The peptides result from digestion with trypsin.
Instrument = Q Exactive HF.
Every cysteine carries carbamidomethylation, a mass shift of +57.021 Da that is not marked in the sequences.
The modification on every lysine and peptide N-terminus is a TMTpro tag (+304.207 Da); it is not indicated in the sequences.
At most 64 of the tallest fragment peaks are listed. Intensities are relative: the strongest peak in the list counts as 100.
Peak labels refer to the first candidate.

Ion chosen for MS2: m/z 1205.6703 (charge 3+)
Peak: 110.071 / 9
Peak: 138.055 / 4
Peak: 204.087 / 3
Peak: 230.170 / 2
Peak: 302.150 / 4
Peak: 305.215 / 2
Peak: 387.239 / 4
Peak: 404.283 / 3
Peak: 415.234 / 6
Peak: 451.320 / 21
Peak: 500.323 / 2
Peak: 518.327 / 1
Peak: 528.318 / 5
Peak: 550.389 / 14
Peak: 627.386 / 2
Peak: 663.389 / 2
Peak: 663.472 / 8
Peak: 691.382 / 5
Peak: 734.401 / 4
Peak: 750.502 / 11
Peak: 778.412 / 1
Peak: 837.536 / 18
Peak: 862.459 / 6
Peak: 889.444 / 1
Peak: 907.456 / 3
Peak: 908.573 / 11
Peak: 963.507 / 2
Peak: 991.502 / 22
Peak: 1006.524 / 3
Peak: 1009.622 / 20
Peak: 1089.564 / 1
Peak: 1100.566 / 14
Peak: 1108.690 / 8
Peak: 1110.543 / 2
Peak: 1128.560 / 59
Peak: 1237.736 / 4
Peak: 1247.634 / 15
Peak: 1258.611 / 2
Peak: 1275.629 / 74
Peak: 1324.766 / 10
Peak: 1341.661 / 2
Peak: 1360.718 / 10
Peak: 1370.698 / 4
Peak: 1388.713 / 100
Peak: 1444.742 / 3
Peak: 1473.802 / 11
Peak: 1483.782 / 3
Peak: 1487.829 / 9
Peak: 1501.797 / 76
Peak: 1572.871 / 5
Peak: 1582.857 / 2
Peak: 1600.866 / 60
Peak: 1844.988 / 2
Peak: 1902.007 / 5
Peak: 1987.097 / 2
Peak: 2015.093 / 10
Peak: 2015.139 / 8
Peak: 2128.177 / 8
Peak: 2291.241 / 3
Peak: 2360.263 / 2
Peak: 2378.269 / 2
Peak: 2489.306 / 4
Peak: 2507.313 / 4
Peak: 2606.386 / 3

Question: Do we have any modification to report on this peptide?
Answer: Negative.

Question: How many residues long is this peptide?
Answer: 27 residues long.

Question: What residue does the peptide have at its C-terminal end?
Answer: Residue: lysine (K).

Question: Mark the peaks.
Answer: 110.071 (H immonium), 302.150 (int. PFG), 305.215 (intact tag), 404.283 (b1), 415.234 (int. PFGL), 451.320 (y1), 518.327 (b2), 528.318 (int. PFGLL), 550.389 (y2), 663.472 (y3), 691.382 (int. PFGLLY), 734.401 (b4), 750.502 (y4), 837.536 (y5), 862.459 (b5), 908.573 (y6), 963.507 (a6), 991.502 (b6), 1009.622 (y7), 1100.566 (a7), 1108.690 (y8), 1110.543 (b7-H2O), 1128.560 (b7), 1237.736 (y9), 1247.634 (a8), 1258.611 (b8-NH3), 1275.629 (b8), 1324.766 (y10), 1360.718 (a9), 1370.698 (b9-H2O), 1388.713 (b9), 1473.802 (a10), 1483.782 (b10-H2O), 1487.829 (y11), 1501.797 (b10), 1572.871 (a11), 1582.857 (b26^2+), 1600.866 (b11), 1844.988 (b13), 1902.007 (b14), 1987.097 (a15), 2015.093 (b15), 2015.139 (y16), 2128.177 (b16), 2291.241 (b17), 2360.263 (b18-H2O), 2378.269 (b18), 2489.306 (b19-H2O), 2507.313 (b19), 2606.386 (b20)

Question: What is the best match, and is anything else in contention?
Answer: VNSEQEHFLIVPFGLLYSEVTASSLVK (confidence 0.99)

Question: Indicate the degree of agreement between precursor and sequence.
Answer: The calculated value is m/z 1205.6704, and the resulting error is -0.1 ppm.

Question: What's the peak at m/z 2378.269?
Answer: mz=2378.269; ion=b18; description=the first 18 residues (VNSEQEHFLIVPFGLLYS), charge 1+

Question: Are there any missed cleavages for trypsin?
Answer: Missed sites: 0.